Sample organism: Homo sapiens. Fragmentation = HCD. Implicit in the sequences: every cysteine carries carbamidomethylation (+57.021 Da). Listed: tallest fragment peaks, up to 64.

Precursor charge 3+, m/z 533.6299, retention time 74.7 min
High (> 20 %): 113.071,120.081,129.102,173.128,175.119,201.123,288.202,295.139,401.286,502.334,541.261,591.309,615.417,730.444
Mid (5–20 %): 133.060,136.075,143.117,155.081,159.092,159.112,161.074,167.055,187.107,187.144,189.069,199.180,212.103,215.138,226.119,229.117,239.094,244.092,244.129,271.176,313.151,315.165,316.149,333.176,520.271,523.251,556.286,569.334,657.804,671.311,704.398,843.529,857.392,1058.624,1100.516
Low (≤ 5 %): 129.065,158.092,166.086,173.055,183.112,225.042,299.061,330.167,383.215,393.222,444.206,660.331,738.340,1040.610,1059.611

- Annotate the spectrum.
  y(1) = 175.119 | y(2) = 288.202 | y(3) = 401.286 | y(4) = 502.334 | y(5) = 615.417 | y(6) = 730.444 | y(7) = 843.529 | y(10) = 1058.624 | b(2) = 201.123 | b(3) = 316.149 | b(4) = 444.206 | b(5) = 541.261 | y(1)-NH3 = 158.092 | y(2)-NH3 = 271.176 | y(10)-H2O = 1040.610 | y(11)-H2O^2 = 569.334 | b(2)-H2O = 183.112 | b(5)-H2O = 523.251 | b(8)-H2O = 738.340 | a(2) = 173.128 | internal PG = 155.081 | internal TL-CO = 187.144 | internal PGG = 212.103 | internal TL = 215.138 | internal QP = 226.119 | internal LD = 229.117 | internal DQ = 244.092 | internal PGGT = 313.151 | internal TLD = 330.167

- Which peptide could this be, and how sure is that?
  SLDQPGGTLDLTLIR
P(correct): 99%